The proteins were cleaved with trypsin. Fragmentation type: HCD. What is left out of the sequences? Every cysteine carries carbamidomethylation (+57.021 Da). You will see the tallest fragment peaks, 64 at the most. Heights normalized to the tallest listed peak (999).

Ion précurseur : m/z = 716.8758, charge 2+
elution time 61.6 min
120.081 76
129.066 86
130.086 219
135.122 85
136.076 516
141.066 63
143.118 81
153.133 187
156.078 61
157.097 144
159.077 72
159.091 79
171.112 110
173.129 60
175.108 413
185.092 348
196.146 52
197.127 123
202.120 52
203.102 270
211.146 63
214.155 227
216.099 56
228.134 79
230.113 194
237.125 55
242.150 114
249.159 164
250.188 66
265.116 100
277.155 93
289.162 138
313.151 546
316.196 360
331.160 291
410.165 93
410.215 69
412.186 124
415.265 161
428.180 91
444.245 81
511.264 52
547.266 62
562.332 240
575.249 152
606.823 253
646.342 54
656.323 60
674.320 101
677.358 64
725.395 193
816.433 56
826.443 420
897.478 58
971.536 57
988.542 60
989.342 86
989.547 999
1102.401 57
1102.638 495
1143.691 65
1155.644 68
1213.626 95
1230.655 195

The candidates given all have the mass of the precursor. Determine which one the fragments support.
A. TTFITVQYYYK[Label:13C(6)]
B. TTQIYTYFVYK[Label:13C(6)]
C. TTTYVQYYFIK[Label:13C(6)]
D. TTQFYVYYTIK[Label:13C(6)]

TTQIYTYFVYK[Label:13C(6)], choice B. Ion types: b and y; matched: 4 for A, 10 for B, 3 for C and 4 for D.

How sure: high, 99%
Matched peaks:
120.081,imm. F
135.122,y1-H2O
136.076,imm. Y
153.133,y1
175.108,a2
185.092,b2-H2O
202.120,internal-TQ-CO
203.102,b2
214.155,internal-QI-CO
230.113,internal-TQ
237.125,internal-YT-CO
242.150,internal-QI
249.159,internal-IY-CO
265.116,internal-YT
277.155,internal-IY
313.151,b3-H2O
316.196,y2
331.160,b3
410.165,internal-YTY-H2O
412.186,internal-TYF
415.265,y3
428.180,internal-YTY
444.245,b4
562.332,y4
575.249,internal-YTYF
606.823,y9-H2O++
725.395,y5
826.443,y6
1213.626,y9-NH3
1230.655,y9